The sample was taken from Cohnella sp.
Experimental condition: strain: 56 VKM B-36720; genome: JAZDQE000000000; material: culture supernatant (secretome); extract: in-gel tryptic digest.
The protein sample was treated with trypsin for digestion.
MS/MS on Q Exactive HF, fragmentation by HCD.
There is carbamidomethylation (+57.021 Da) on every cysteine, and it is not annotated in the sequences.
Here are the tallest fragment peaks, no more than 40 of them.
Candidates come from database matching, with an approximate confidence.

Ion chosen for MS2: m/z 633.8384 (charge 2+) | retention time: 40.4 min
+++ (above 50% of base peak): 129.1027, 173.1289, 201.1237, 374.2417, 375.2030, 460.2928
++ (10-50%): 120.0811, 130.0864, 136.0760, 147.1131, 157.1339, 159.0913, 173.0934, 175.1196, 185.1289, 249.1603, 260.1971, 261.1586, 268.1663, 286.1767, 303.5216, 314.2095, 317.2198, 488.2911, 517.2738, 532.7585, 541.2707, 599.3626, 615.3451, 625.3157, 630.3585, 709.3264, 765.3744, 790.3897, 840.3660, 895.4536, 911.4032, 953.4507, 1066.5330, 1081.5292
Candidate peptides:
#1 TVLYCIQQNK 90%
Mods: only the fixed ones; Monoisotopic mass: 1265.6438 Da; Precursor mass error: +14.5 ppm; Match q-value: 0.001; Precursor neutral mass: 1265.662 Da; Residues the ladder does not order: T1-V2
Fragment matches:
173.1289  a_2
201.1237  b_2
129.1027  y_1-H2O
1066.5330  y_8
790.3897  y_6
953.4507  y_7
136.0760  imm. Y
147.1131  y_1
314.2095  b_3
630.3585  y_5
261.1586  y_2
625.3157  precursor-NH3(2+)
130.0864  y_1-NH3
517.2738  y_4